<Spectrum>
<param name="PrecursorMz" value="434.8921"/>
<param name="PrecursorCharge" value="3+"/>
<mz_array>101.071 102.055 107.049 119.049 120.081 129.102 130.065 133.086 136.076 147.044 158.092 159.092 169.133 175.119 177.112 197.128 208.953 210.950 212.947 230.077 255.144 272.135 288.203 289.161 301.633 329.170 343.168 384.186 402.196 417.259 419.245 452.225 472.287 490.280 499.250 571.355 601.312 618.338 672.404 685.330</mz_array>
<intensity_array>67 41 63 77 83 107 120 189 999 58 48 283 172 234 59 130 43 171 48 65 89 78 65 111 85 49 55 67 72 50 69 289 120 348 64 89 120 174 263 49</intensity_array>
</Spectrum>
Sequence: KGDTPWQAMLR
Assignment confidence: confident
Lower-ranked matches: none
PTMs: none
Formula: C57H91N17O16S
Calculated monoisotopic mass: 1301.6550 Da
Intensity explained: 32%
Precursor neutral mass: 1301.654 Da
Labelled peaks: 490.280: y(4) | 159.092: W immonium | 175.119: y(1) | 618.338: y(5) | 601.312: y(5)-17 | 402.196: b(4) | 419.245: y(3) | 384.186: b(4)-18 | 101.071: Q immonium | 288.203: y(2) | 499.250: b(5) | 343.168: b(6)^2+ | 685.330: b(6) | 158.092: y(1)-17

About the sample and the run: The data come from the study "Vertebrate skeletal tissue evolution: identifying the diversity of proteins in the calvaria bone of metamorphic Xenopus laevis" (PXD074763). The sample originates from Xenopus laevis. Sample details: material: calvaria bone (frontoparietal); time: stage NF60 (metamorphic tadpole). The proteins were cleaved with trypsin. Instrument: Q Exactive HF-X. Multiply charged fragments may be listed at their singly charged m/z, since the data were charge-deconvoluted.